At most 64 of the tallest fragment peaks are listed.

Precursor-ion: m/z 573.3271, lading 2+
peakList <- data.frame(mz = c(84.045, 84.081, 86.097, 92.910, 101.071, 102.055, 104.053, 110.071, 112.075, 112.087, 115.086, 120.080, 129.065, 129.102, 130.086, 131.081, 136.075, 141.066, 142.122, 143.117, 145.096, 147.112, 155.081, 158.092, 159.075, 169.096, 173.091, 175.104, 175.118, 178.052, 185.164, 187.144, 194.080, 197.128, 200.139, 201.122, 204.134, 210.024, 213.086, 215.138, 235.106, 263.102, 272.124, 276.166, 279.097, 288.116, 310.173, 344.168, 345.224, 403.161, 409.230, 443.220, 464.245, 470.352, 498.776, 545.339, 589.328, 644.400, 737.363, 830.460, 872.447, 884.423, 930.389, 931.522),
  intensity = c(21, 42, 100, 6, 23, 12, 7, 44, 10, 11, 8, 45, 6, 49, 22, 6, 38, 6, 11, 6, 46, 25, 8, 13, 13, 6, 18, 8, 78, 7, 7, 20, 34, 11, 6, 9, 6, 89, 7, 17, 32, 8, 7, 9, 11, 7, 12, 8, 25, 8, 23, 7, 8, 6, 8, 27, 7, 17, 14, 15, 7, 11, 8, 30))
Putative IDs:
1. LTTGEVGTVIR, 99%
PTMs: none
Molecular formula: C49H88N14O17
Error: -4.8 ppm
Explained intensity: 31%
Source protein: HD-GYP domain-containing protein (NITMOv2_1853, A0A0K2GBE7)
Position in protein: 232-242
Species: Nitrospira moscoviensis
Precursor neutral mass: 1144.640 Da
Order not fixed by the main ion series: L1-T2, G4-E5, G7-I10
Peak annotations:
y1+	175.12
y5+	545.34
y6+	644.40
y8+	830.46
y9+	931.52
b2+	215.14
y1-NH3+	158.09
b2-H2O+	197.13
a2+	187.14
internal TGE	288.12
imm E-H2O	84.05
imm L/I	86.10
imm E	102.06
imm R-NH3	112.09

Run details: Derived from Nitrospira moscoviensis. Recorded for this sample: run type: fraction series; strain: M-1; genome: NZ_CP011801.1; material: cells; medium: NOB mineral salts medium with nitrite; setting: membrane bioreactor, steady state; extract: soluble protein fraction, high pH reversed-phase fractionated; fraction: high pH fraction 3. Proteins were cut into peptides with trypsin. The data come from Q Exactive.